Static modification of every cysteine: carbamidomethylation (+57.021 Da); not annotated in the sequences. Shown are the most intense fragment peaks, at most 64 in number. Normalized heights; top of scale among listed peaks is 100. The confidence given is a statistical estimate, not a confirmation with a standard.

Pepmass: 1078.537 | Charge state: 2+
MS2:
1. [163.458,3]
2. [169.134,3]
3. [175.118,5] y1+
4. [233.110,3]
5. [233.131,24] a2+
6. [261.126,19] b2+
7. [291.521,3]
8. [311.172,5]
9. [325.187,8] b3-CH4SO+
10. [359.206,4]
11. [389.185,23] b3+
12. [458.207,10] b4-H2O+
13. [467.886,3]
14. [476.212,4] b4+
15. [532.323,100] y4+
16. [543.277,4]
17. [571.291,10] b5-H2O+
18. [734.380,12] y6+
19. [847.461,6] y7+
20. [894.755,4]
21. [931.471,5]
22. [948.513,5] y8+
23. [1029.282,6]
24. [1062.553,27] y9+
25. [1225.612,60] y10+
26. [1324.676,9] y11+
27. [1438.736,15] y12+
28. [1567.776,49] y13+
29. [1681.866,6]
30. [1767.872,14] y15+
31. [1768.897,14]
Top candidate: M[+15.9949]IQSIENVYNTISDPFLR
How sure: 99%
Elemental formula: C95H150N24O31S; Calculated monoisotopic mass: 2155.0620 Da; Intensity explained: 86%; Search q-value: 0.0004; Taxon: Flavobacterium johnsoniae; Order not fixed by the main ion series: M1-I2, S13-D14, P15-L17

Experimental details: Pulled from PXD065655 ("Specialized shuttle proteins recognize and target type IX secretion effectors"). Organism(s): Flavobacterium johnsoniae. The sample: strain: CJ1827 (streptomycin-resistant derivative of ATCC 17061); material: cell lysate; medium: Casitone Yeast Extract (CYE); extract: anti-GFP co-immunoprecipitation after DSSO cross-linking. The protein sample was treated with trypsin for digestion. Instrument = Q Exactive Plus. Fragment peaks have been charge-reduced to 1+ wherever their charge could be determined.